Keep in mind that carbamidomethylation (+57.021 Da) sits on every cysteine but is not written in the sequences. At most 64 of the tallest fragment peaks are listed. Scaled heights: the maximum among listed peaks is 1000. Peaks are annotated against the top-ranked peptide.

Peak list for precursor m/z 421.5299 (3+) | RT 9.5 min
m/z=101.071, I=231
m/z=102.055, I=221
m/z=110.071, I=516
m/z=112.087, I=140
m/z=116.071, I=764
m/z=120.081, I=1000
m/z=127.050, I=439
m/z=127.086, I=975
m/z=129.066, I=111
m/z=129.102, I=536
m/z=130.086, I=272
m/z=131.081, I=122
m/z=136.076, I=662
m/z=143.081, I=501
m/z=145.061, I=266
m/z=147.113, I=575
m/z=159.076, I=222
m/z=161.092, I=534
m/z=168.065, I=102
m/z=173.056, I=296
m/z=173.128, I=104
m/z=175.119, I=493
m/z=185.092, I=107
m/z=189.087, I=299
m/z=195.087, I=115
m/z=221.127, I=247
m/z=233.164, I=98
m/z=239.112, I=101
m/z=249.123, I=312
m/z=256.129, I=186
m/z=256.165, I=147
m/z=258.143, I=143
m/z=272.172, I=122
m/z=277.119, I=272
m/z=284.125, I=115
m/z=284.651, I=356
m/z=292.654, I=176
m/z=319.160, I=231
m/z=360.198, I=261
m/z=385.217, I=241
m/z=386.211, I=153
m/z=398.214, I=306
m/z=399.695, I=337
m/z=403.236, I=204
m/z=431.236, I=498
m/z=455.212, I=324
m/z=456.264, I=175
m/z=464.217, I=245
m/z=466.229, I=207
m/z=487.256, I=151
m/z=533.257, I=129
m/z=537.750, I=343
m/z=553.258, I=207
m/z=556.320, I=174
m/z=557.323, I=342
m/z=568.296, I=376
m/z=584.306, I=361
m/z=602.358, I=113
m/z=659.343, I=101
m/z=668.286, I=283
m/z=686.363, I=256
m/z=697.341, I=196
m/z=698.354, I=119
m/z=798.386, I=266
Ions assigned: y1 = 175.119 | y3 = 360.198 | y4 = 431.236 | y5 = 568.296 | y5^2+ = 284.651 | y6 = 697.341 | y7 = 798.386 | y7^2+ = 399.695 | y8^2+ = 464.217 | y9^2+ = 537.750 | b2 = 189.087 | y8-H2O^2+ = 455.212 | a2 = 161.092 | imm Q = 101.071 | imm E = 102.055 | imm H = 110.071 | imm R-NH3 = 112.087 | imm F = 120.081
Potential peptides: {"STFETEHAGQR": "very strong, 99%"}
Mods: none
Molecular formula: C52H79N17O20
Calculated monoisotopic mass: 1261.5687 Da
Share of listed intensity explained: 36%
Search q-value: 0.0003
Residues the ladder does not order: S1-T2, G9-Q10

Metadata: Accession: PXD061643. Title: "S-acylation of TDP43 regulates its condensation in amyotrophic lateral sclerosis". Sample from Homo sapiens. Recorded for this sample: strain: SH-SY5Y; material: cells; genotype: TurboID-TDP43 wild type; extract: streptavidin pull-down. Digested with trypsin. MS2 spectra: HCD, acquired on Q Exactive.